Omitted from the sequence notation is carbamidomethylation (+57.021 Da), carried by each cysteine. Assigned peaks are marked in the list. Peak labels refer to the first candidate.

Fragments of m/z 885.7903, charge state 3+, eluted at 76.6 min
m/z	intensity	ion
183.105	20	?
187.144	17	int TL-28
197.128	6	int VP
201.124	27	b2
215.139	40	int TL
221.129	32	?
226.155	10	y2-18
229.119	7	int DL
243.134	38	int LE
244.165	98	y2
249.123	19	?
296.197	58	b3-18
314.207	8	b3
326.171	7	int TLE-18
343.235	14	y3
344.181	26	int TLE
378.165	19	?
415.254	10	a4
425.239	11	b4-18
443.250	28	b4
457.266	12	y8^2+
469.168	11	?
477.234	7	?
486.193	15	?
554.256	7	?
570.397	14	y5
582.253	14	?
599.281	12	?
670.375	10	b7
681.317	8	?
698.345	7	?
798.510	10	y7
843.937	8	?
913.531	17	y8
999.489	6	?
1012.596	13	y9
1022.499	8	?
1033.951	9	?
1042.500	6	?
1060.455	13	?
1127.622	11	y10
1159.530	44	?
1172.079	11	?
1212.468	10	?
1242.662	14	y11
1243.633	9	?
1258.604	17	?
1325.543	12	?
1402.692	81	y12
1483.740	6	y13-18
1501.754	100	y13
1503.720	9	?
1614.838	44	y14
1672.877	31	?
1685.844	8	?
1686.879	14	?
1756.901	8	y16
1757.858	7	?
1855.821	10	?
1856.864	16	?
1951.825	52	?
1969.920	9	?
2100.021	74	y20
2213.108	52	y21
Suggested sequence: VTLELGGNDAAIVCDDVDLDKVVPK
Conf.: 99%
Theoretical neutral mass: 2654.3473 Da
Share of listed intensity explained: 65%
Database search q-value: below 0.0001
Source protein: aldehyde dehydrogenase (NAD(+)) (SMACR_07270, A0A8S8ZUA3)
Location: 247-271
Protein's organism: Sordaria macrospora
Observed mass: 2654.349 Da
Stretches of unproven order: V1-T2, N8-D9, L19-D20, K21-V22, P24-K25

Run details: This sample is of Sordaria macrospora origin. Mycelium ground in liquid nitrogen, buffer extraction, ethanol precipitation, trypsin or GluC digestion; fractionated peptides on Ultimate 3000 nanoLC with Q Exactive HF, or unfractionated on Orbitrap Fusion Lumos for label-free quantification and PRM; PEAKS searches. Conditions of this sample: strain: R19027 (wild type); genotype: wild type; genome: PRJNA391581; material: mycelium; time: 7 days; medium: BMM liquid medium; method: trypsin digestion, pH 8. Protein cleavage by trypsin.